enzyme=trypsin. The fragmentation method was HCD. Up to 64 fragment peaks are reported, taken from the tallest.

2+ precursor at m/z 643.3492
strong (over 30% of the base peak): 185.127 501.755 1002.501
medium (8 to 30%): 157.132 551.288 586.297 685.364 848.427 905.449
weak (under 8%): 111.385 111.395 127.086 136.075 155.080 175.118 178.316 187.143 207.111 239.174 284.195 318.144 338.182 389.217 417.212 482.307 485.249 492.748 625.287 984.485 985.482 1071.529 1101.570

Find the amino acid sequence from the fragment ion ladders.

Since the precursor at m/z 643.3492 has charge 2+, its neutral mass is 1284.684 Da.

Start at 19.018 (water plus a proton) and follow the y series from the C-terminus:
y1 175.118: +156.100 = R
y2 338.182: +163.064 = Y
y3 485.249: +147.067 = F
y4 586.297: +101.048 = T
y5 685.364: +99.067 = V
y6 848.427: +163.063 = Y
y7 905.449: +57.022 = G
y8 1002.501: +97.052 = P
y9 1101.570: +99.069 = V
Delta (MH+ - last y): 184.12 = tentatively A + L/I, order unknown

b series, N-terminal residue first, counted from a proton (1.007):
b2 185.127: +184.120 = tentatively A + L/I, order unknown
b3 284.195: +99.068 = V

Reading, N- to C-terminus: <184.120>VPGYVTFYR (unresolved stretches are given as masses).

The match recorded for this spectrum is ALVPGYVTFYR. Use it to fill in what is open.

Gap 184.120 -> AL (184.121)
Calculated mass 1284.687 Da; observed 1284.684 Da.

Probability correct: 99%
Peak assignments:
1002.501,y8
501.755,y8²⁺
185.127,b2
157.132,a2
905.449,y7
586.297,y4
848.427,y6
685.364,y5
551.288,y9²⁺
284.195,b3
318.144,int(PGY)
155.080,int(PG)
417.212,int(VPGY)
1101.570,y9
136.075,immonium Y
485.249,y3
175.118,y1
985.482,y8-NH3
984.485,y8-H2O
127.086,int(PG-CO)
338.182,y2
492.748,y8-H2O²⁺